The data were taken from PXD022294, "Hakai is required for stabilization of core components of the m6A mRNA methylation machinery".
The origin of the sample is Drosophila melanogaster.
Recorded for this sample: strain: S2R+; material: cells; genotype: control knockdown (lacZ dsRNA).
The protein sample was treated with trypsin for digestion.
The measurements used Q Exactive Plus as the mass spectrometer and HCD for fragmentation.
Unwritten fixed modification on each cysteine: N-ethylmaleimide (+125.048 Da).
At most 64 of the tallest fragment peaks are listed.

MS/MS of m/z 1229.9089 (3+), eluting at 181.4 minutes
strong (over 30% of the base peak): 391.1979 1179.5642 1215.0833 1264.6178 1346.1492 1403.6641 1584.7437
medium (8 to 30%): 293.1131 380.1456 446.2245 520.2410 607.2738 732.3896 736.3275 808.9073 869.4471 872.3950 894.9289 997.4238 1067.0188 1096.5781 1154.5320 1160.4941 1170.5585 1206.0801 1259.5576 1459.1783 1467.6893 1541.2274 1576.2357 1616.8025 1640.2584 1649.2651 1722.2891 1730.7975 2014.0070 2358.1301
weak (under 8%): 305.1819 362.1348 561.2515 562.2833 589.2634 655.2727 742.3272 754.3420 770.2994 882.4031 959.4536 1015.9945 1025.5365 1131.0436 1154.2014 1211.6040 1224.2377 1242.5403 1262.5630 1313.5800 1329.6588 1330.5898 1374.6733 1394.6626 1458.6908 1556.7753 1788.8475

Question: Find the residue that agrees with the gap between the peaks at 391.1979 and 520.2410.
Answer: Delta = 129.0431; match: glutamate (E) (residue mass 129.0426).

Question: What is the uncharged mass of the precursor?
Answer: 3686.705 Da, which is the difference m/z − 1.00728 multiplied by 3.

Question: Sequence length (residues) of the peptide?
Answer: 33 residues in total.

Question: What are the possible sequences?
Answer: NIYESFQDYVAPETLEGDNKYDAGVHGLQEASK - almost certain, 99%

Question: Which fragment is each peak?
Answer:
305.18	y3
562.28	y5
732.39	y7
869.45	y8
1025.54	y10
1096.58	y11
1211.60	y12
1374.67	y13
1616.80	y15
808.91	y15^2+
1788.85	y17
894.93	y17^2+
959.45	y18^2+
1015.99	y19^2+
1131.04	y21^2+
2358.13	y22
1179.56	y22^2+
1215.08	y23^2+
1264.62	y24^2+
1346.15	y25^2+
1403.66	y26^2+
1467.69	y27^2+
1541.23	y28^2+
1584.74	y29^2+
1649.27	y30^2+
1730.80	y31^2+
1154.20	y31^3+
391.20	b3
520.24	b4
607.27	b5
754.34	b6
882.40	b7
997.42	b8
1160.49	b9
1259.56	b10
1330.59	b11
1170.56	y22-H2O^2+
1206.08	y23-H2O^2+
1394.66	y26-H2O^2+
1458.69	y27-H2O^2+
1459.18	y27-NH3^2+
1576.24	y29-NH3^2+
1640.26	y30-H2O^2+
1722.29	y31-NH3^2+
589.26	b5-H2O
736.33	b6-H2O
1242.54	b10-NH3
1313.58	b11-NH3
1224.24	precursor-NH3^3+
293.11	int. YE
362.13	int. YES-H2O
380.15	int. YES
1154.53	y31^3+ isotope